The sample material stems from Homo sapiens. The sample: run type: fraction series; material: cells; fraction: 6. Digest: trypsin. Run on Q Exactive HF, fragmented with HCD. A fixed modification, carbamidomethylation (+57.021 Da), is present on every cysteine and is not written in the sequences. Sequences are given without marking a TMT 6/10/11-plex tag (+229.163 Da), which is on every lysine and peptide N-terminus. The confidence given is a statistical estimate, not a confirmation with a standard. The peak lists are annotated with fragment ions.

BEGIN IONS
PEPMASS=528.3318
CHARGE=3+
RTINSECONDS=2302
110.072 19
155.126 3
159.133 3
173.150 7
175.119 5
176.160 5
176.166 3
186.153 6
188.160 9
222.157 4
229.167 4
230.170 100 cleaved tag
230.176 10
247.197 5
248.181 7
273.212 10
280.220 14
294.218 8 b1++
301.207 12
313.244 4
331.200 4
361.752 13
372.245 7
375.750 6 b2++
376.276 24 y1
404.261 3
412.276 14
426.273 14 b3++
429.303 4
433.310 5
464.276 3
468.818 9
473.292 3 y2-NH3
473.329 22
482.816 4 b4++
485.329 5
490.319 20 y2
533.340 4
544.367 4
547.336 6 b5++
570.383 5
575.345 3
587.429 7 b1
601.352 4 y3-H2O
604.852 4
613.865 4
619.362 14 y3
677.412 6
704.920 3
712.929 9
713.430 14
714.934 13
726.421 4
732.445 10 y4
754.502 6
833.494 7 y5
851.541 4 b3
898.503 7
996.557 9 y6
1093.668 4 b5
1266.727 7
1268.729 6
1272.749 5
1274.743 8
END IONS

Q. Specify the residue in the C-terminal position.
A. It is lysine (K).

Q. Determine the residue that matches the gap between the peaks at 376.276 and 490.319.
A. The gap equals 114.043 and corresponds to asparagine (N), which has a residue mass of 114.043.

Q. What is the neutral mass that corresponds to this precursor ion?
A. 1581.974 Da, calculated as (m/z − 1.00728) × 3.

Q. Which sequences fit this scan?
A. KYTLENK (confidence 99%)

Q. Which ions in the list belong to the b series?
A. b1, b2, b3, b4 and b5.

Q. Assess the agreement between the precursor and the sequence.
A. theoretical_mz=528.3306; error=+2.3 ppm.

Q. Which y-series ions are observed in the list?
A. y1, y2, y3, y4, y5 and y6.

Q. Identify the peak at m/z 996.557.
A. The peak at m/z 996.557 comes from y6, that is, the last 6 residues (YTLENK), charge 1+.